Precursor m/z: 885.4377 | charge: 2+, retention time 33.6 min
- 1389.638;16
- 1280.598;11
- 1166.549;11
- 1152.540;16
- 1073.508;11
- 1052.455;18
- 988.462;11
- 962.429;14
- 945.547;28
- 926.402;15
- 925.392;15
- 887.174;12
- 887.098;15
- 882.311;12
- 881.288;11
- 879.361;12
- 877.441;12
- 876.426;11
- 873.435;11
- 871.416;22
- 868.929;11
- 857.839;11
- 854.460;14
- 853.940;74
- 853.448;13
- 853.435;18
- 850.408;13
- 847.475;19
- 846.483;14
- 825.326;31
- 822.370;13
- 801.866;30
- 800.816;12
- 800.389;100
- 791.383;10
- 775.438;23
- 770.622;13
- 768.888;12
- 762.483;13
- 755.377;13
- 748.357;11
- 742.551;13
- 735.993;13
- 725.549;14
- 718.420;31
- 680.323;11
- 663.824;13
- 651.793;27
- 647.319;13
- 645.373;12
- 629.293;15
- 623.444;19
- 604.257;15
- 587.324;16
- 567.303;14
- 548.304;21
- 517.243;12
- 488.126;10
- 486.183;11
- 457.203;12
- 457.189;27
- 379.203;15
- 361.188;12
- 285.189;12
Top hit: GIPLSHLQVDGGM[+15.9949]TSNK, 75% or another sequence or form, 25%
Precursor neutral mass: 1768.861 Da
Fragment annotation: 825.326 y(8); 1052.455 y(10); 651.793 y(12)^2+; 1389.638 y(13); 800.389 y(15)^2+; 718.420 b(7); 846.483 b(8); 945.547 b(9); 755.377 b(15)^2+; 988.462 y(10)-64; 791.383 y(15)-18^2+; 587.324 b(6)-18; 853.448 precursor-64^2+; 876.426 precursor-18^2+

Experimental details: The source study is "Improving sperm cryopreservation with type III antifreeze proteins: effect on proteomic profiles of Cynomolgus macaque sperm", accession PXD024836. Sample conditions: organism: Macaca fascicularis; material: sperm. The peptides result from digestion with trypsin. The peptides were measured on timsTOF Pro.